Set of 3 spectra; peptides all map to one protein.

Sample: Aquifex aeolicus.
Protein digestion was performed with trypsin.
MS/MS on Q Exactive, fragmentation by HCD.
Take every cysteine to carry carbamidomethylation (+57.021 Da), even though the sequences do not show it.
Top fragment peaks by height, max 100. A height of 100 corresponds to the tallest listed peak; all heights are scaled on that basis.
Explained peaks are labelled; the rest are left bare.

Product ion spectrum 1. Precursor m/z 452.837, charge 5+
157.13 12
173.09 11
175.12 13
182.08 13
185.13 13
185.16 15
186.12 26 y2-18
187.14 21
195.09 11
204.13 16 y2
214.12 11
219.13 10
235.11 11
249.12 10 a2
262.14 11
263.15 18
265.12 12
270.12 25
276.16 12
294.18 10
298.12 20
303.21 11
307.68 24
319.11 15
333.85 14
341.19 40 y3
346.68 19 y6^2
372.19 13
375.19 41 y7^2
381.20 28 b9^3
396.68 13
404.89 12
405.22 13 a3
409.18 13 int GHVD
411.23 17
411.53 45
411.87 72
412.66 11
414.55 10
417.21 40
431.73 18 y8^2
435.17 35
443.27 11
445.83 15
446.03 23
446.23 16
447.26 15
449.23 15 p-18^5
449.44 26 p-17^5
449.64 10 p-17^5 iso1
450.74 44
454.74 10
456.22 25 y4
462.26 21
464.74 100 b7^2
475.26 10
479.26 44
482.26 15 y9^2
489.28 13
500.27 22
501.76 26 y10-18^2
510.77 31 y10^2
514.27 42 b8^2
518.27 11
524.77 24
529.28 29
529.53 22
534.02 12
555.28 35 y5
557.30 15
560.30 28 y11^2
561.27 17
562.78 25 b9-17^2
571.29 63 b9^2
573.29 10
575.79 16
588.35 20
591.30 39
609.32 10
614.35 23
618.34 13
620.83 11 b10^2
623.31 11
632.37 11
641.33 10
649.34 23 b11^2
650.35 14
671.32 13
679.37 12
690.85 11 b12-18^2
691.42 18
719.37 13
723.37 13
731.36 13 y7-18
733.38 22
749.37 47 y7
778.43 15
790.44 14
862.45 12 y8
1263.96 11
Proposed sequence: FERTKEHVNVGTIGHVDHGK
Posterior probability: 0.99

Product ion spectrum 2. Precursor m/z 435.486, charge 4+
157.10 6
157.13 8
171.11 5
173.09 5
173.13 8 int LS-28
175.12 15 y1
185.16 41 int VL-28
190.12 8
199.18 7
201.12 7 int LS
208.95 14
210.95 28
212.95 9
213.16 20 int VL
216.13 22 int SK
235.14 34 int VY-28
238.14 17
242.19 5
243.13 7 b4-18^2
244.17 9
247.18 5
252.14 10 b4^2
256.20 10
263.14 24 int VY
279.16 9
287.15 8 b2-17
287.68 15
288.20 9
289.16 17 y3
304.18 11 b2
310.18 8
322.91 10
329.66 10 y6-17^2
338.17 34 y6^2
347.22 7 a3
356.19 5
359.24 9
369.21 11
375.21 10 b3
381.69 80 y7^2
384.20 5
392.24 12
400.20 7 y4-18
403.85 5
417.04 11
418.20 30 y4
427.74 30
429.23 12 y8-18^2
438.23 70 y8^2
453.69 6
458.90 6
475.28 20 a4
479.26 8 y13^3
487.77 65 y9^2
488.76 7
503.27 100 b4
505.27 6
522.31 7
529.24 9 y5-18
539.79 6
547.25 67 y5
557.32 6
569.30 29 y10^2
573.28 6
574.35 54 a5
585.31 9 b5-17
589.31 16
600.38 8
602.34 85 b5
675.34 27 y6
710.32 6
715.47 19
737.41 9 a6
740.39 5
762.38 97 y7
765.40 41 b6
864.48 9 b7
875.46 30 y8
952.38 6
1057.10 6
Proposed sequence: FRAQVYVLSKEEGGR
Posterior probability: 0.99

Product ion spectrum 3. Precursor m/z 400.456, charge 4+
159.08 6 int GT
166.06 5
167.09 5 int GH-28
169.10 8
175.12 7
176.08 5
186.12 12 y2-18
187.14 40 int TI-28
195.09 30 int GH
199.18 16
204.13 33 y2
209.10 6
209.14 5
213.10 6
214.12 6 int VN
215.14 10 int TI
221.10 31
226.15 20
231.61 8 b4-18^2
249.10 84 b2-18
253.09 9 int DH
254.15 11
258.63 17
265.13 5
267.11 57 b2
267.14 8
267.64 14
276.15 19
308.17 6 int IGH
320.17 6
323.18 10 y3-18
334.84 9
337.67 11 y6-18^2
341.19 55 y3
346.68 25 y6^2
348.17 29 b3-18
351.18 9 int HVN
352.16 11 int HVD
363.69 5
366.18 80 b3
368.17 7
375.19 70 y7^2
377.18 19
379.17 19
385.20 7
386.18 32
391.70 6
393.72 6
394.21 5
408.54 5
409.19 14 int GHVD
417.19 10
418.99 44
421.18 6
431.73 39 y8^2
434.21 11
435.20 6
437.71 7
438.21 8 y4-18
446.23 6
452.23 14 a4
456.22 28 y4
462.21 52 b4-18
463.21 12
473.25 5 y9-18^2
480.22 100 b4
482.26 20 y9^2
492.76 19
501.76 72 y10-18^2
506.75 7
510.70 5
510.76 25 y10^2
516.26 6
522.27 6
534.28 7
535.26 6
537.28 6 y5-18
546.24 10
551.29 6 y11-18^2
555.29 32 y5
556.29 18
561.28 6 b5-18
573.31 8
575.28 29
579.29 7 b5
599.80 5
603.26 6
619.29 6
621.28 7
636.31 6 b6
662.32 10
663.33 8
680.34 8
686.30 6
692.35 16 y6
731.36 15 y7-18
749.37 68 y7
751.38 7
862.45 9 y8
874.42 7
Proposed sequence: EHVNVGTIGHVDHGK
Posterior probability: 0.99

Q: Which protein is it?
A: Elongation factor Tu (tufA, O66429).

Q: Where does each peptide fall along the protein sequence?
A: FERTKEHVNVGTIGHVDHGK (6-25), EHVNVGTIGHVDHGK (11-25), FRAQVYVLSKEEGGR (315-329).

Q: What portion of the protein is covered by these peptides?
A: Covered residues: 35/405 (9%).